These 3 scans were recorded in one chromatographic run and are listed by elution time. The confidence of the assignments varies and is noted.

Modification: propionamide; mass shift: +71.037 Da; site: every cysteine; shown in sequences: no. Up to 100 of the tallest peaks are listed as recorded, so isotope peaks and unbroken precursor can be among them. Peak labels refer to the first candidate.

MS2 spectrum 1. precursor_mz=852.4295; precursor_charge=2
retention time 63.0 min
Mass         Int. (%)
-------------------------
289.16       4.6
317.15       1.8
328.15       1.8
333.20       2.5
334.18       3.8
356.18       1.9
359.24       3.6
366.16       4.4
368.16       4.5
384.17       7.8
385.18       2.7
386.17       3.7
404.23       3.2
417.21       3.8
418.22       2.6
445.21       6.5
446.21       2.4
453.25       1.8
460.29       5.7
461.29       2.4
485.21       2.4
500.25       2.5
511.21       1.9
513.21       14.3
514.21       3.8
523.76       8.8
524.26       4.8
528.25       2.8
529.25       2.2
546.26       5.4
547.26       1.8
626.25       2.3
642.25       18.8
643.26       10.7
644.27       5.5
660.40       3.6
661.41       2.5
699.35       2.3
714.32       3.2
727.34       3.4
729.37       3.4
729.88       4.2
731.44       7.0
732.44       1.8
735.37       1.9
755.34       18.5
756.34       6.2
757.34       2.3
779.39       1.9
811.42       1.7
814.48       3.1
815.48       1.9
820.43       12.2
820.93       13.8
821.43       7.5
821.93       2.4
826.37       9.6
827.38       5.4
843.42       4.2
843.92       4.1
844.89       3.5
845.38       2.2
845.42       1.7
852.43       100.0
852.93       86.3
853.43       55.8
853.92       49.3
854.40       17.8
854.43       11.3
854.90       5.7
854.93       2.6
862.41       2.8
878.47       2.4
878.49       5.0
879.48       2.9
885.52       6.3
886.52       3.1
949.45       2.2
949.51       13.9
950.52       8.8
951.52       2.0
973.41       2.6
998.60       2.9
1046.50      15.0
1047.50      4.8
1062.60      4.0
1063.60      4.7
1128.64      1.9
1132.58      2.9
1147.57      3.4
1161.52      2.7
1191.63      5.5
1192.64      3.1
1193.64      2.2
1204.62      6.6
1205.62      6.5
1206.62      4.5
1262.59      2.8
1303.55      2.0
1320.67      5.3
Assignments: a3 = 334.18, y3 = 359.24, y4 = 460.29, y4 M+1 = 461.29, y6 = 660.40, y6 M+1 = 661.41, y7 = 731.44, y7 M+1 = 732.44, b6 = 755.34, b6 M+1 = 756.34, b6 M+2 = 757.34, y8-CH4SO = 814.48, y8-CH4SO M+1 = 815.48, precursor-CH4SO++ = 820.43, precursor-CH4SO++ M+1 = 820.93, precursor-CH4SO++ M+2 = 821.43, precursor-CH4SO++ M+3 = 821.93, b7 = 826.37, b7 M+1 = 827.38, precursor-H2O++ = 843.42, precursor-NH3++ = 843.92, y8 = 878.49, y9-CH4SO = 885.52, y9-CH4SO M+1 = 886.52, y9 = 949.51, y9 M+1 = 950.52, y9 M+2 = 951.52, b8 = 973.41, y10-CH4SO = 998.60, y10 = 1062.60, y10 M+1 = 1063.60, y11 = 1191.63, y11 M+1 = 1192.64, y11 M+2 = 1193.64
Candidates: {"YTPEEIAM[+15.9949]ATVTALR plus a sodium ion in place of a proton (+21.982 Da), site not determined": "90%"}
Neutral mass: 1702.844 Da

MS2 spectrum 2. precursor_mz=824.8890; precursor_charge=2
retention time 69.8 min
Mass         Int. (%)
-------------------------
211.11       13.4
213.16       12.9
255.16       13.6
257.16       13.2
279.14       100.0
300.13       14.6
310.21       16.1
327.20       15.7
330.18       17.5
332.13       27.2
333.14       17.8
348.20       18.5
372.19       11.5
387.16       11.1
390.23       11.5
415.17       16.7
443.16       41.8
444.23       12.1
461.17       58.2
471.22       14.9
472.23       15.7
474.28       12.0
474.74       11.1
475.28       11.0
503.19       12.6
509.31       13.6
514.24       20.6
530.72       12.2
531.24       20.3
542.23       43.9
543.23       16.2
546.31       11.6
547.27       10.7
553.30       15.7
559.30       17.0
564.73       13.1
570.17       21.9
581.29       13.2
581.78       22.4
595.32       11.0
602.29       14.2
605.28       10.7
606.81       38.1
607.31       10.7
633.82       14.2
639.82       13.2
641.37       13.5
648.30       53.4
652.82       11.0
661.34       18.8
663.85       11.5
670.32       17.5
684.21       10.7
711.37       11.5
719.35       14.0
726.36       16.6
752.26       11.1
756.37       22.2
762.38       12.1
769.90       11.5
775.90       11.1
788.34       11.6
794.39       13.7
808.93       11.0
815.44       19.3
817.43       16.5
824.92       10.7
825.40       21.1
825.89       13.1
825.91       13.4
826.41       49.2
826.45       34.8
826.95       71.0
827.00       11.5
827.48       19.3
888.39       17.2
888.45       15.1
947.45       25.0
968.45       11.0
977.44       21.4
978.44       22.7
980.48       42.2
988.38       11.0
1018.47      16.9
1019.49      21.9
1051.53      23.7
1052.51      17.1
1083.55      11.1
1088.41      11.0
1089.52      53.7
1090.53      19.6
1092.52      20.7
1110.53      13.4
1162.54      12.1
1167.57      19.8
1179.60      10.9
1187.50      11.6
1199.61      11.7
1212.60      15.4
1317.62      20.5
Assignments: b3 = 332.13, b4-H2O = 443.16, y3-H2O = 444.23, b4 = 461.17, b5-H2O = 542.23, b5-H2O M+1 = 543.23, y5 = 648.30, b9 = 888.39, y8 = 947.45, y9 = 1018.47, y10 = 1089.52, b12 = 1187.50, y12 = 1317.62
Candidates: {"[+27.9949]-MATEVAADALGEEWK": "85%", "something unlisted": "15%"}
Precursor error: +11.2 ppm | Backbone bonds with an ion: 8 of 14 | Neutral mass: 1647.763 Da

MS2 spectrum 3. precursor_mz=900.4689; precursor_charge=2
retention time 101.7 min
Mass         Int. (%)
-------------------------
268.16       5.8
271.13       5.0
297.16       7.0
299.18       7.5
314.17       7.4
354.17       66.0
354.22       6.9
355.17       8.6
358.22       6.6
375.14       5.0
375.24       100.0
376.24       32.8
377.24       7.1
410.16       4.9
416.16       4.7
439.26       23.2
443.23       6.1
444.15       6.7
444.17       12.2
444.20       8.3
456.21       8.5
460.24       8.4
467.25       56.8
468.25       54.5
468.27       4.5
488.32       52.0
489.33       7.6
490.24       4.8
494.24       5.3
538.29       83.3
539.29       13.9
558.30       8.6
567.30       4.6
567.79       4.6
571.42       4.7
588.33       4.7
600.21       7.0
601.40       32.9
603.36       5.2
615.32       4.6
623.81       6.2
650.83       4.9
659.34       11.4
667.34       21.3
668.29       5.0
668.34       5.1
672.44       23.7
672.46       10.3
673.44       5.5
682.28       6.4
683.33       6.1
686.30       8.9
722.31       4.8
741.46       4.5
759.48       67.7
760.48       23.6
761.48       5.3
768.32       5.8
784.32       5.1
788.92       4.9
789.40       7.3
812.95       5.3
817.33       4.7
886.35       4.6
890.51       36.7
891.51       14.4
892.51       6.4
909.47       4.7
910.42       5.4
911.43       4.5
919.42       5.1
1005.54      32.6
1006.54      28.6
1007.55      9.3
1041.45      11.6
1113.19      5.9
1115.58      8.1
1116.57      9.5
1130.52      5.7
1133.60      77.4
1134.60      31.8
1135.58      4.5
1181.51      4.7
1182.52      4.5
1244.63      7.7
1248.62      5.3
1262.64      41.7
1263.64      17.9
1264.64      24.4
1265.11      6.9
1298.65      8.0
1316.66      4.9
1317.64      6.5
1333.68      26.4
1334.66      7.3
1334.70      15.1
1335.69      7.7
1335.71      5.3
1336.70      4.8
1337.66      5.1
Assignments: EIA internal = 314.17, b3 = 354.17, b3 M+1 = 355.17, QDM internal = 375.14, y3 = 375.24, y3 M+1 = 376.24, y3 M+2 = 377.24, a4 = 439.26, AEQD internal = 444.17, b4 = 467.25, y4 = 488.32, y4 M+1 = 489.33, b5 = 538.29, b5 M+1 = 539.29, y10-H2O++ = 558.30, y10++ = 567.30, y5 = 601.40, b6 = 667.34, b6 M+1 = 668.34, y6 = 672.44, y6 M+1 = 673.44, y7-H2O = 741.46, y7 = 759.48, y7 M+1 = 760.48, y7 M+2 = 761.48, y8 = 890.51, y8 M+1 = 891.51, y8 M+2 = 892.51, b8 = 910.42, b8 M+1 = 911.43, y9 = 1005.54, y9 M+1 = 1006.54, y9 M+2 = 1007.55, b9 = 1041.45, y10-H2O = 1115.58, y10-NH3 = 1116.57, y10 = 1133.60, y10 M+1 = 1134.60, b11-H2O = 1181.51, b11-H2O M+1 = 1182.52, y11-H2O = 1244.63, y11 = 1262.64, y11 M+1 = 1263.64, y11 M+2 = 1264.64, y12-NH3 = 1316.66, y12 = 1333.68
Candidates: {"[-18.0106]-EIEIAEQDMSALISLR": "75%", "something unlisted": "25%"}
Neutral mass: 1798.923 Da

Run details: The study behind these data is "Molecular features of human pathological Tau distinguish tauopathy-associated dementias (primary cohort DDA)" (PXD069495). Taxonomy: Homo sapiens. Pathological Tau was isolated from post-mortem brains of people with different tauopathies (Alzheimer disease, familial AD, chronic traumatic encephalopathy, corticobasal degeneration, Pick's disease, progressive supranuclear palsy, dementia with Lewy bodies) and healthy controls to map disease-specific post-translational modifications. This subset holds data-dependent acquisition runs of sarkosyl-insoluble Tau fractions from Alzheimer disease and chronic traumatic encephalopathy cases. The sample: material: cerebral cortex; clinical group: chronic traumatic encephalopathy; extract: sarkosyl-insoluble fraction. Protein digestion was performed with trypsin. MS used: timsTOF Pro.